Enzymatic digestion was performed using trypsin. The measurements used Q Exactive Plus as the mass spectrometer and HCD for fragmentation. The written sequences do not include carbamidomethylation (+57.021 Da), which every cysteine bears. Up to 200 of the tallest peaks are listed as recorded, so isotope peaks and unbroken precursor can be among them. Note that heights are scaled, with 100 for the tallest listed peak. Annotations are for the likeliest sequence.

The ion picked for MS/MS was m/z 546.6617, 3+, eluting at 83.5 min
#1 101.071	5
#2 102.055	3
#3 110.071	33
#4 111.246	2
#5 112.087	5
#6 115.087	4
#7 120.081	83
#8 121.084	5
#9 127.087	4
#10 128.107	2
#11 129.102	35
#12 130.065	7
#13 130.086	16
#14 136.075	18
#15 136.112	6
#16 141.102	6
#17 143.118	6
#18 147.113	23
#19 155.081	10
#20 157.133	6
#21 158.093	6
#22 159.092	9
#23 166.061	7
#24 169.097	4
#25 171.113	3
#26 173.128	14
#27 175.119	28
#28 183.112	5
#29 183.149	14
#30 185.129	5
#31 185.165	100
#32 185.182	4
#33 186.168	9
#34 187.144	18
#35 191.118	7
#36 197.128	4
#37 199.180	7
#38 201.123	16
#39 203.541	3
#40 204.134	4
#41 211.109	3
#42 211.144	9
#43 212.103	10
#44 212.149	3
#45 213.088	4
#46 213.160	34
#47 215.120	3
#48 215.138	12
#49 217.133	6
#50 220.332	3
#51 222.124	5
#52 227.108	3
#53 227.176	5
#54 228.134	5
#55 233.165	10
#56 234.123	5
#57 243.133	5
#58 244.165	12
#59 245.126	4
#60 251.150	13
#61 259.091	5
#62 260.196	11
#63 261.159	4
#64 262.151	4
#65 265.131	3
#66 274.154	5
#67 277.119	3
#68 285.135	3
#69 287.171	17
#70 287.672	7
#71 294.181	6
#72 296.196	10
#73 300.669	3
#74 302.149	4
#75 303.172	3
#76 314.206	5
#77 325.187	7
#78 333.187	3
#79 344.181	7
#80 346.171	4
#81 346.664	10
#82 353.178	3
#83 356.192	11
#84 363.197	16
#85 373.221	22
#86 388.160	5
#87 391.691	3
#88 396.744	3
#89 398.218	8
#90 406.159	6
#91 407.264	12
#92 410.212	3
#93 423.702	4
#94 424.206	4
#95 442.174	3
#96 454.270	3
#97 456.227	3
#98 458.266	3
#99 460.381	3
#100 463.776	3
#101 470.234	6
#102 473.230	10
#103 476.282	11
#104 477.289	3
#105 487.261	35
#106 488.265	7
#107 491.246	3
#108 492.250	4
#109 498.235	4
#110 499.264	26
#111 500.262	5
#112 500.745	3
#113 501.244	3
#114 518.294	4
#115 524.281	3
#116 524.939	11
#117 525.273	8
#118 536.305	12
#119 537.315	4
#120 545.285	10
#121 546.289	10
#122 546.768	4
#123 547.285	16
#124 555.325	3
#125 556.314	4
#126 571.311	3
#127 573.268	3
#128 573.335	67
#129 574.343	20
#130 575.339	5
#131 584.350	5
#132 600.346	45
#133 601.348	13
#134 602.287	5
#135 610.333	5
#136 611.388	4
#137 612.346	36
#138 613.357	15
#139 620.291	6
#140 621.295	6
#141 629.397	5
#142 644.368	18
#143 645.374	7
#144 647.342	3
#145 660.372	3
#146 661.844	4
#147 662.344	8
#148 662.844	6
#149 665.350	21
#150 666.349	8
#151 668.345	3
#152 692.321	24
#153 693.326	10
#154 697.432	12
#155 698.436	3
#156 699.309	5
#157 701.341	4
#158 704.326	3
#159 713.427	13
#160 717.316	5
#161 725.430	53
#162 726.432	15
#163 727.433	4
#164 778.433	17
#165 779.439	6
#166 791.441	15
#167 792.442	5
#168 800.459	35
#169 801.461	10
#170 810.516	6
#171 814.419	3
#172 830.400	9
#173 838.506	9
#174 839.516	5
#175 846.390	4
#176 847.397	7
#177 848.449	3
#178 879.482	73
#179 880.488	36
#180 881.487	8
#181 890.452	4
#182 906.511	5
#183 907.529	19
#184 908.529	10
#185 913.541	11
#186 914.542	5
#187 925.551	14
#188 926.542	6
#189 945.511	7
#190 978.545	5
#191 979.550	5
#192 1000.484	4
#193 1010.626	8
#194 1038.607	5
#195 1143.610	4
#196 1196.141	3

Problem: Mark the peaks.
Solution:
ion	m/z
y1 +R	175.119
y3 +PT	373.221
y4 +N	487.261
y5 +L	600.346
y6 +I	713.427
y7 +S	800.459
y8 +L	913.541
b4	499.264
b5 +L	612.346
b6 +L	725.430
b7 +L	838.506
b8 +S	925.551
y1-NH3	158.093
y3-NH3	356.192
y4-NH3	470.234
b2-NH3 2+	120.081
b8-H2O	907.529
b8-H2O 2+	454.270
a5	584.350
a6	697.432
a7	810.516
int LLS-H2O	296.196
int LLS	314.206
int LNP	325.187
imm. E	102.055
imm. R-NH3	112.087
y4 isotope	488.265
y5 isotope	601.348
a6 isotope	698.436
b6 isotope	726.432
b6 2nd isotope	727.433
y7 isotope	801.461
b7 isotope	839.516
b8-H2O isotope	908.529
y8 isotope	914.542

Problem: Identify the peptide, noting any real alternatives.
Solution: RVNELLLSILNPTR, probability 0.99

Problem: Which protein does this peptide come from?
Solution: Protein zer-1 homolog (ZER1, Q7Z7L7), residues 477 to 490.

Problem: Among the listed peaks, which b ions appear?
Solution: b4, b5, b6, b7 and b8.

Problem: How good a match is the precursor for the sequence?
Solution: Calculated m/z 546.6614 implies an error of +0.5 ppm.

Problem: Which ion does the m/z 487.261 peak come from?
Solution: The ion at m/z 487.261 is y4, corresponding to the last 4 residues (NPTR), charge 1+.